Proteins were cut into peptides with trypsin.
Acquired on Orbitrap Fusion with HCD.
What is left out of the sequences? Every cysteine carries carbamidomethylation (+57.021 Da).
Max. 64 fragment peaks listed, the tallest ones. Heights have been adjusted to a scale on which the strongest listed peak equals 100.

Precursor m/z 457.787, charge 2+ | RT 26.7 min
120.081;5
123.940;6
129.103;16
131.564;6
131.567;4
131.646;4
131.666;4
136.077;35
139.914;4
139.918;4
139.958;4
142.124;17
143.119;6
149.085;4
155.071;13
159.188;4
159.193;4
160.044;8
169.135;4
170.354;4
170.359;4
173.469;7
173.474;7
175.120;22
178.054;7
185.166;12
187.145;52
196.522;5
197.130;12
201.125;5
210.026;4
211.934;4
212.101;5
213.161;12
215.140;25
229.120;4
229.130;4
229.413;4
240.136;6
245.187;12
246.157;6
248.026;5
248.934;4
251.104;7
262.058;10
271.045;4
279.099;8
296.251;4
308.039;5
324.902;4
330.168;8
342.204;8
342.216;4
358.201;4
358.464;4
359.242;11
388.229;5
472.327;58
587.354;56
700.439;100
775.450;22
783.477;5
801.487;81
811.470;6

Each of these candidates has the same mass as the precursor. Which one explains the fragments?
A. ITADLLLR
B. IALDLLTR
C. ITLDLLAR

Option C. b and y ion matches: 4 for A, 2 for B and 8 for C.

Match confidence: very high, 99%
Peaks accounted for: 700.44 -> y6+ | 801.49 -> y7+ | 472.33 -> y4+ | 587.35 -> y5+ | 187.15 -> a2+ | 215.14 -> b2+ | 175.12 -> y1+ | 197.13 -> b2-H2O+ | 359.24 -> y3+ | 342.20 -> internal LDL | 330.17 -> internal TLD | 246.16 -> y2+ | 783.48 -> y7-H2O+ | 201.13 -> internal LD-CO | 229.13 -> y2-NH3+ | 229.12 -> internal LD | 342.22 -> y3-NH3+